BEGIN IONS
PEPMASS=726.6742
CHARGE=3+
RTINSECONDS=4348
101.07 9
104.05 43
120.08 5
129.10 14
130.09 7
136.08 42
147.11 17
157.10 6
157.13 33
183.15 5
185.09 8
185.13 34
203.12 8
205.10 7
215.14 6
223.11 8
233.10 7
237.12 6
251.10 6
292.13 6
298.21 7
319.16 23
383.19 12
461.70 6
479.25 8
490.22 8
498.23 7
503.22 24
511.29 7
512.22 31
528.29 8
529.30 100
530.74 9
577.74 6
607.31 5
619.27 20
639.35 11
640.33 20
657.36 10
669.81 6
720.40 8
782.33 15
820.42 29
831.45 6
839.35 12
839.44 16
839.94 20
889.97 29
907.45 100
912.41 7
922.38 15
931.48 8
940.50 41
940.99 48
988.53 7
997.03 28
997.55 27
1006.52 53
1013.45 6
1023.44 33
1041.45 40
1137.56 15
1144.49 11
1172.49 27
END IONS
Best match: ARMMEYGTTMVSYQPLGDK (prob. 99%)
Theoretical neutral mass: 2176.9955 Da
Precursor error: +2.4 ppm
Cleavages seen: 11 of 18
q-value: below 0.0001
Organism: Mus musculus
Stretches of unproven order: A1-E5, P15-L16, G17-D18
Peak annotations: 147.11: y1+ | 319.16: y3+ | 529.30: y5+ | 657.36: y6+ | 820.42: y7+ | 907.45: y8+ | 1006.52: y9+ | 1137.56: y10+ | 619.27: b5+ | 782.33: b6+ | 839.35: b7+ | 1041.45: b9+ | 1172.49: b10+ | 129.10: y1-H2O+ | 130.09: y1-NH3+ | 511.29: y5-H2O+ | 639.35: y6-H2O+ | 640.33: y6-NH3+ | 922.38: b8-H2O+ | 461.70: b8-H2O++ | 1023.44: b9-H2O+ | 512.22: b9-H2O++ | 577.74: b10-H2O++ | 1013.45: a9+ | 1144.49: a10+ | 205.10: internal-TM-CO | 223.11: internal-SY-CO | 233.10: internal-TM | 251.10: internal-SY | 292.13: internal-YQ | 383.19: internal-PLGD | 101.07: immonium Q | 104.05: immonium M | 136.08: immonium Y

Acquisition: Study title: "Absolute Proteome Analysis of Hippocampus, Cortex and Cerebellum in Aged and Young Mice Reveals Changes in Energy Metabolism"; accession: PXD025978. organism=Mus musculus. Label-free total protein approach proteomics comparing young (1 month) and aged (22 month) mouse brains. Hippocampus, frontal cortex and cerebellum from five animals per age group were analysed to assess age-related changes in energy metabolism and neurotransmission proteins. Digestion: trypsin. Recorded with HCD fragmentation (instrument: Q Exactive HF).